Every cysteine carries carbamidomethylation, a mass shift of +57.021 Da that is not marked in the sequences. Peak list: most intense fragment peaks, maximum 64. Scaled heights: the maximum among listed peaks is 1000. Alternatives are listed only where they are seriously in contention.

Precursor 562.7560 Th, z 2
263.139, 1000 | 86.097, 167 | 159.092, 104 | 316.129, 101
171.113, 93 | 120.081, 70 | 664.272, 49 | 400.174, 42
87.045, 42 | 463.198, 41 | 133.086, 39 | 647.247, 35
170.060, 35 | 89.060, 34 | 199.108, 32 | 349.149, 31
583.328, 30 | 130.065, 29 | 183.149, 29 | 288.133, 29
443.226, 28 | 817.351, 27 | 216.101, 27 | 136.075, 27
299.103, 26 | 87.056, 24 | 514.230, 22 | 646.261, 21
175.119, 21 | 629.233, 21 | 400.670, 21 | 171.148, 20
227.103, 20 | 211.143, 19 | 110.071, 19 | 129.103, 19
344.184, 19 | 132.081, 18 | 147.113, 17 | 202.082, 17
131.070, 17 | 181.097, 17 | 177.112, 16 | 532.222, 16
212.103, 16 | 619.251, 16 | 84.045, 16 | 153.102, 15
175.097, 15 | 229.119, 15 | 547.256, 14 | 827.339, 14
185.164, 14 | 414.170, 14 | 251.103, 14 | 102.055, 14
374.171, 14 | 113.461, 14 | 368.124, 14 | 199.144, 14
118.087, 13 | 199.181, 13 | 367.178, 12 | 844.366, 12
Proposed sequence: WEFSNPTPF (prob. 95%)
Mods: none
Chemical formula: C55H69N11O15
Mass error: -0.0 ppm
Cleavage: one end was not made by the enzyme
Interpreted peaks: immonium E-H2O at 84.045, immonium N at 87.056, immonium E at 102.055, immonium F at 120.081, immonium W at 159.092, internal PT-CO at 171.113, internal PT-H2O at 181.097, internal PT at 199.108, internal SN at 202.082, internal NP at 212.103, y2 at 263.139, a2 at 288.133, b2 at 316.129, internal FSN at 349.149, y4-H2O at 443.226, b3 at 463.198, b4-H2O at 532.222, b5-H2O at 646.261, b5-NH3 at 647.247, b5 at 664.272, b7-H2O at 844.366

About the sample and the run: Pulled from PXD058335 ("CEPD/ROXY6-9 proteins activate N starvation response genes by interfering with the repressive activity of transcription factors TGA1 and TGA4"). Species: Arabidopsis thaliana. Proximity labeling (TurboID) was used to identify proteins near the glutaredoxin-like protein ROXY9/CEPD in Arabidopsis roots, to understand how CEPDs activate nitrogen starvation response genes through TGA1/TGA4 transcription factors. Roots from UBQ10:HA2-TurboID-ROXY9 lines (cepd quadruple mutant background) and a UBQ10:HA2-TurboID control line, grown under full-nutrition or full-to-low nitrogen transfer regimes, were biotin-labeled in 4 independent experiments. Recorded for this sample: strain: Col-0; material: root; treatment: biotin 150 µM, 1 h; extract: streptavidin pull-down of biotinylated proteins. The peptides result from digestion with trypsin. Spectrometer: Q Exactive HF. Fragment peaks have been charge-reduced to 1+ wherever their charge could be determined.